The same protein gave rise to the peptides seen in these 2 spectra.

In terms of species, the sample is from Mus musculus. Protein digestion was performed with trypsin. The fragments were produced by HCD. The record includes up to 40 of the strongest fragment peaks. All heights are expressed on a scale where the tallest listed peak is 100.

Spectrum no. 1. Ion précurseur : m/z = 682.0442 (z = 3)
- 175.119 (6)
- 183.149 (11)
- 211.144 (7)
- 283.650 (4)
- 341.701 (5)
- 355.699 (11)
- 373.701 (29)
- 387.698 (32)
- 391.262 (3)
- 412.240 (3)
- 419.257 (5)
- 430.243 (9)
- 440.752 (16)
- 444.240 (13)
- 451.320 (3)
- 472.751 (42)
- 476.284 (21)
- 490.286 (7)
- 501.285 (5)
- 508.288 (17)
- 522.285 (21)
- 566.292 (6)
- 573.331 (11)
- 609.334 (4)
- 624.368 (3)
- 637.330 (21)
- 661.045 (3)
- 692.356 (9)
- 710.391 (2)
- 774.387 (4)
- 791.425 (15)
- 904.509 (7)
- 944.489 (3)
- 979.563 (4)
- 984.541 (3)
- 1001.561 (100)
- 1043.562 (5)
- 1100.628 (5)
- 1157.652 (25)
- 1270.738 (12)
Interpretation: (tmtpro)-NM(ox)AHLGVPIVTDSTLR (0.99)
Explained peaks: 175.119 (y1) | 183.149 (int. PI-CO) | 211.144 (int. PI) | 387.698 (b4++) | 391.262 (a1) | 419.257 (b1) | 444.240 (b5++) | 472.751 (b6++) | 476.284 (y4) | 501.285 (y9++) | 522.285 (b7++) | 566.292 (b2) | 573.331 (b3-CH4SO) | 609.334 (a3) | 637.330 (b3) | 692.356 (y6) | 710.391 (b4-CH4SO) | 774.387 (b4) | 791.425 (y7) | 904.509 (y8) | 944.489 (b6) | 979.563 (b7-CH4SO) | 984.541 (y9-NH3) | 1001.561 (y9) | 1043.562 (b7) | 1100.628 (y10) | 1157.652 (y11) | 1270.738 (y12)

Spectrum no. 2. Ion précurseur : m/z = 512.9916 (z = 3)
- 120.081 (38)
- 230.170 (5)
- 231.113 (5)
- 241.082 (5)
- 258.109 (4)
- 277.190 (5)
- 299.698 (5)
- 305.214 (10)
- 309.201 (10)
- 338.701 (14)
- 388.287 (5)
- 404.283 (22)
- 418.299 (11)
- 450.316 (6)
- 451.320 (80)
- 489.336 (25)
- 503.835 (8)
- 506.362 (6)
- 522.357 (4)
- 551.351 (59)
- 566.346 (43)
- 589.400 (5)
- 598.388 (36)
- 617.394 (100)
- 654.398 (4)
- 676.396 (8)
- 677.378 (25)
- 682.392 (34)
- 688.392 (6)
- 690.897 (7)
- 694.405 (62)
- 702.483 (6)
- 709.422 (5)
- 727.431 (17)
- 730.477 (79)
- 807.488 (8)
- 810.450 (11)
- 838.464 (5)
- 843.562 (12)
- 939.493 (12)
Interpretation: (tmtpro)-LAQLIQDK(tmtpro) (0.99)
Explained peaks: 305.214 (cleaved tag) | 338.701 (y3-H2O++) | 418.299 (b1) | 451.320 (y1) | 489.336 (b2) | 566.346 (y2) | 589.400 (a3) | 617.394 (b3) | 676.396 (y3-H2O) | 677.378 (y3-NH3) | 694.405 (y3) | 702.483 (a4) | 730.477 (b4) | 807.488 (y4) | 843.562 (b5)

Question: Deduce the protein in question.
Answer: Syntaxin-binding protein 1 (Stxbp1, O08599).

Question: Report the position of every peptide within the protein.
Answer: LAQLIQDK (201-208), NMAHLGVPIVTDSTLR (442-457).

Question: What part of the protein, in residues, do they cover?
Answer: The coverage comes to 24 of 594 residues, or 4%.